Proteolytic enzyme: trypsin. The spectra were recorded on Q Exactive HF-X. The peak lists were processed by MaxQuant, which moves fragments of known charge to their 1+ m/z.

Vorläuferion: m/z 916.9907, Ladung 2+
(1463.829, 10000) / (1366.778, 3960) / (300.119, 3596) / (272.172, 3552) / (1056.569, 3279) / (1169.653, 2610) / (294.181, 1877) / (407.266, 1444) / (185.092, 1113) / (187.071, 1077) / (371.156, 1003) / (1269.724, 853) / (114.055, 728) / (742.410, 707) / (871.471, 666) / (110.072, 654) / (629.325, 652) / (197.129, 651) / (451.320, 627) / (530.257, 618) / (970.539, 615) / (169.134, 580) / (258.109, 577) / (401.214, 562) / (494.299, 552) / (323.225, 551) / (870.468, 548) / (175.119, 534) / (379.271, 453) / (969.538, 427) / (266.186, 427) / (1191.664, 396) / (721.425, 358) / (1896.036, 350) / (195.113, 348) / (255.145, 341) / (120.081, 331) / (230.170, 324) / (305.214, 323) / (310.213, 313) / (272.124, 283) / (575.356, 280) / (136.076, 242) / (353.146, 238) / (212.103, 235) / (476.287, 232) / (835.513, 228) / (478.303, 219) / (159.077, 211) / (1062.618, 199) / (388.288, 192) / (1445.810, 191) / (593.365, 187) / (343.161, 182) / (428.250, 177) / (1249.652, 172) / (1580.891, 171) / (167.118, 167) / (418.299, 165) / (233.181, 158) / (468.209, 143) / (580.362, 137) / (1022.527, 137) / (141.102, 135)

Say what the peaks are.
114.06 is b1, 175.12 is y1, 185.09 is b2, 255.15 is y2-NH3, 258.11 is int. ADA, 272.12 is a3, 272.17 is y2, 294.18 is int. PPV, 300.12 is b3, 310.21 is int. PVL, 343.16 is a4, 353.15 is b4-H2O, 371.16 is b4, 401.21 is y3, 407.27 is int. PPVL, 428.25 is int. LSVQ, 468.21 is b5, 494.30 is int. PPVLS, 530.26 is y4, 593.37 is int. PPVLSV, 629.33 is y5, 742.41 is y6, 870.47 is y7, 969.54 is y8, 1056.57 is y9, 1169.65 is y10, 1445.81 is y13-NH3

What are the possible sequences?
[+42.0106]-AADAPPVLSVQLVEEPR
Estimated confidence: 0.99

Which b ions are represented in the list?
b1, b2, b3, b4 and b5.

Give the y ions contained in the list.
y1, y2, y3, y4, y5, y6, y7, y8, y9 and y10.